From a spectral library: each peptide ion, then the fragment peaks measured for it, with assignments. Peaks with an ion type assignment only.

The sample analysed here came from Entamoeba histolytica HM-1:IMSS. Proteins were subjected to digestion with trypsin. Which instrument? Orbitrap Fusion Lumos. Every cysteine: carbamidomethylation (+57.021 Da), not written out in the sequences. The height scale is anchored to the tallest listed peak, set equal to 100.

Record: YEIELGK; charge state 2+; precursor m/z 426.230
```text
  (136.076 100%) = Imm-Y
  (265.118 30%) = a2
  (129.102 29%) = y1-H2O
  (559.345 25%) = y5
  (147.113 22%) = y1
  (317.218 20%) = y3
  (204.134 19%) = y2
  (688.387 16%) = y6
  (293.113 12%) = b2
  (130.086 12%) = y1-NH3
  (102.055 10%) = Imm-E
  (446.261 8%) = y4
  (428.250 7%) = y4-H2O
  (670.375 6%) = y6-H2O
  (372.177 4%) = int EIE
  (186.123 3%) = y2-H2O
```
Estimated confidence: near certain

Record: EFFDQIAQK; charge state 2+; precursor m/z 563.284
```text
  (120.081 100%) = Imm-F
  (249.123 37%) = a2
  (702.377 21%) = y6
  (346.208 20%) = y3
  (849.445 18%) = y7
  (129.102 18%) = y1-H2O
  (147.113 18%) = y1
  (130.086 11%) = y1-NH3
  (258.145 11%) = y2-NH3
  (391.161 10%) = int FDQ
  (263.103 9%) = int FD
  (459.293 9%) = y4
  (587.351 8%) = y5
  (570.324 8%) = y5-NH3
  (275.171 7%) = y2
  (244.093 7%) = int DQ
  (277.118 7%) = b2
  (257.161 5%) = y2-H2O
  (200.103 5%) = int AQ
  (259.108 5%) = b2-H2O
  (357.176 5%) = int DQI
  (685.352 4%) = y6-NH3
  (406.176 4%) = b3-H2O
  (521.203 4%) = b4-H2O
  (235.107 3%) = int FD-CO
  (428.213 3%) = int DQIA
  (313.187 3%) = int QIA
  (538.228 2%) = int FFDQ
  (832.419 2%) = y7-NH3
  (504.244 2%) = int FDQI
```
Estimated confidence: near certain

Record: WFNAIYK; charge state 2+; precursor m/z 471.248
```text
  (159.092 100%) = Imm-W
  (310.176 55%) = y2
  (136.076 54%) = Imm-Y
  (755.406 45%) = y6
  (120.081 36%) = Imm-F
  (333.155 35%) = int FNA
  (147.113 35%) = y1
  (129.102 35%) = y1-H2O
  (608.340 24%) = y5
  (130.086 19%) = y1-NH3
  (306.160 19%) = a2
  (502.208 17%) = b4-NH3
  (462.734 15%) = precursor-NH3(2+)
  (262.119 15%) = int FN
  (299.172 14%) = int NAI
  (494.298 12%) = y4
  (186.087 11%) = int NA
  (446.239 9%) = int FNAI
  (423.258 8%) = y3
  (292.166 6%) = y2-H2O
  (615.293 5%) = b5-NH3
  (431.173 4%) = b3-NH3
  (158.092 4%) = int NA-CO
  (591.314 3%) = y5-NH3
```
Estimated confidence: near certain

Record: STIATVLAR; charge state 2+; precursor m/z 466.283
```text
  (630.393 100%) = y6
  (559.356 54%) = y5
  (743.476 45%) = y7
  (189.087 26%) = b2
  (284.160 23%) = b3-H2O
  (161.092 23%) = a2
  (175.119 17%) = y1
  (458.309 15%) = y4
  (157.133 13%) = int IA-CO
  (359.240 11%) = y3
  (612.381 10%) = y6-H2O
  (185.129 10%) = int IA
  (171.076 8%) = b2-H2O
  (187.144 7%) = int TI-CO
  (201.124 6%) = int TV
  (363.237 5%) = y7-H2O(2+)
  (342.214 5%) = y3-NH3
  (302.171 5%) = b3
  (246.157 4%) = y2
  (197.129 4%) = int TI-H2O
  (215.139 4%) = int TI
  (173.128 4%) = int TV-CO
  (725.464 3%) = y7-H2O
  (385.246 3%) = int IATV
  (306.694 3%) = y6-H2O(2+)
  (457.278 3%) = precursor-H2O(2+)
  (221.145 3%) = y4-NH3(2+)
```
Estimated confidence: near certain

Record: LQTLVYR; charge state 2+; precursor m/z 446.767
```text
  (651.381 100%) = y5
  (136.076 68%) = Imm-Y
  (175.119 40%) = y1
  (762.414 22%) = y6-NH3
  (242.150 19%) = b2
  (550.334 17%) = y4
  (779.440 16%) = y6
  (437.251 16%) = y3
  (338.182 15%) = y2
  (225.123 14%) = b2-NH3
  (101.071 14%) = Imm-Q
  (381.219 12%) = y6-H2O(2+)
  (321.156 10%) = y2-NH3
  (158.092 8%) = y1-NH3
  (761.430 6%) = y6-H2O
```
Estimated confidence: near certain

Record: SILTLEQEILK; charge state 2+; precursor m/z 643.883
```text
  (173.128 100%) = a2
  (201.123 50%) = b2
  (973.555 41%) = y8
  (872.507 30%) = y7
  (1086.640 29%) = y9
  (759.424 21%) = y6
  (215.139 14%) = int LT
  (187.144 13%) = int LT-CO
  (147.113 12%) = y1
  (630.381 8%) = y5
  (397.244 8%) = b4-H2O
  (314.207 7%) = b3
  (260.197 7%) = y2
  (500.236 6%) = int LEQE
  (373.281 6%) = y3
  (197.128 6%) = int LT-H2O
  (502.323 6%) = y4
  (371.192 5%) = int LEQ
  (258.108 5%) = int EQ
  (387.151 4%) = int EQE
  (415.256 4%) = b4
  (1068.627 4%) = y9-H2O
  (369.140 3%) = int EQE-H2O
  (534.817 3%) = y9-H2O(2+)
  (741.412 3%) = y6-H2O
  (243.134 3%) = int LE
  (472.239 2%) = int TLEQ
  (240.098 2%) = int EQ-H2O
  (344.181 2%) = int TLE
```
Estimated confidence: near certain